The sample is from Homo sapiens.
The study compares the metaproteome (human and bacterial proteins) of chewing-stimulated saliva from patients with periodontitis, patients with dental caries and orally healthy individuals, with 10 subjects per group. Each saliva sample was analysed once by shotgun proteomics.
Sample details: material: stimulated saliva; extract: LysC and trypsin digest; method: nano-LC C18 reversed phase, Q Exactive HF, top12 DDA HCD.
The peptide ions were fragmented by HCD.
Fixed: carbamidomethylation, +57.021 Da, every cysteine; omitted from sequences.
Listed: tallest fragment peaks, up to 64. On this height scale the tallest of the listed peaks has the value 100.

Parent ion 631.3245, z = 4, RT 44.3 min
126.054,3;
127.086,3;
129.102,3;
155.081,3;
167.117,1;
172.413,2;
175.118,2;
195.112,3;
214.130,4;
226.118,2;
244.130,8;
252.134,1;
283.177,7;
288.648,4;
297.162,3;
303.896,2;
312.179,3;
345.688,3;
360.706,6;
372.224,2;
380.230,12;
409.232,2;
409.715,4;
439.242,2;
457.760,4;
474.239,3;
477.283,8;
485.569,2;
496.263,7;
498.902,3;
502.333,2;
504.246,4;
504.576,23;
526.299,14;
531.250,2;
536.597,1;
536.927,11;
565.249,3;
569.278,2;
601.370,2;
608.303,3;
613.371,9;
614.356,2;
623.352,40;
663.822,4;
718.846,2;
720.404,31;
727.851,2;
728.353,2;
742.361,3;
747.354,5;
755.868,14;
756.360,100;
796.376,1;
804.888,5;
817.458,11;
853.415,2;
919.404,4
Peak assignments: 244.130 = y2 +PQ, 372.224 = y3 +K, 526.299 = y5 +PG, 623.352 = y6 +P, 312.179 = y6^2, 720.404 = y7 +P, 360.706 = y7^2, 817.458 = y8 +P, 409.232 = y8^2, 457.760 = y9^2 +P, 214.130 = b2 +GR, 439.242 = b4 +PQ, 496.263 = b5 +G, 297.162 = b6^2 +P, 345.688 = b7^2 +P, 409.715 = b8^2 +Q, 474.239 = b9^2 +Q[+0.9840], 663.822 = b13^2, 727.851 = b14^2 +Q, 485.569 = b14^3, 756.360 = b15^2 +G, 504.576 = b15^3, 804.888 = b16^2 +P, 536.927 = b16^3, 853.415 = b17^2 +P, 569.278 = b17^3, 226.118 = y2-H2O, 288.648 = b6-NH3^2, 718.846 = b14-H2O^2, 747.354 = b15-H2O^2, 796.376 = b16-NH3^2, 127.086 = int GP-CO, 155.081 = int GP, 167.117 = int PP-CO, 195.112 = int PP, 252.134 = int GPP, 283.177 = int PGK, 380.230 = int PPGK, 477.283 = int PPPGK, 728.353 = b14^2 isotope
Interpretation: GRPQGPPQQ[+0.9840]GGHQQGPPPPPPGKPQ
Confidence: moderate
Runners-up: GRPQGPPQ[+0.9840]QGGHQQGPPPPPPGKPQ (very weak); GRPQGPPQQGGHQ[+0.9840]QGPPPPPPGKPQ (very weak)
From protein: Salivary acidic proline-rich phosphoprotein 1/2 (PRH1, P02810) | Position in protein: 123-147 | Protein's organism: Homo sapiens